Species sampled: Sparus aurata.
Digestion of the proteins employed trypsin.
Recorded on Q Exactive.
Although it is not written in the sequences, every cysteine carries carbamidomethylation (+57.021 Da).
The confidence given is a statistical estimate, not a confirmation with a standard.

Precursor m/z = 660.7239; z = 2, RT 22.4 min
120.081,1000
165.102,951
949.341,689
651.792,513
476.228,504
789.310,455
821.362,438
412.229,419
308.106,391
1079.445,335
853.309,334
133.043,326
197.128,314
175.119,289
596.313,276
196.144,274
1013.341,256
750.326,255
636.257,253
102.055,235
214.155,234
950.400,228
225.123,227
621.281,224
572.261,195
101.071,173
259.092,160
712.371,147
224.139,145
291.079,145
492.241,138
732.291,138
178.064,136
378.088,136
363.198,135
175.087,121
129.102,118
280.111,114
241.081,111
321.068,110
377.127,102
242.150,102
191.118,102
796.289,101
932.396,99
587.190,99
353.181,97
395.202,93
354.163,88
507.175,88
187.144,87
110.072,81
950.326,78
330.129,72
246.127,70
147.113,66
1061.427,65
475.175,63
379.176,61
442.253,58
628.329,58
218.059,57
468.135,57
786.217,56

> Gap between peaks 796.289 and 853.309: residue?
Gap of 57.020 observed, consistent with residue mass 57.021 for glycine (G).

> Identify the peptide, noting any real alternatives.
1. FCCGCCPGM[Oxidation]R, confident, 99%

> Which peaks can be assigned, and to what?
175.119 → y1 +R
379.176 → y3 +GM[Oxidation]
476.228 → y4 +P
636.257 → y5 +C
796.289 → y6 +C
853.309 → y7 +G
1013.341 → y8 +C
507.175 → y8++
587.190 → y9++ +C
308.106 → b2 +FC
468.135 → b3 +C
412.229 → y4-CH4SO
572.261 → y5-CH4SO
732.291 → y6-CH4SO
789.310 → y7-CH4SO
949.341 → y8-CH4SO
475.175 → y8-CH4SO++
280.111 → a2
378.088 → int CCG
120.081 → imm(F)
133.043 → imm(C(cam))

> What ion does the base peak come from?
At m/z 120.081: imm(F), corresponding to the immonium ion of phenylalanine.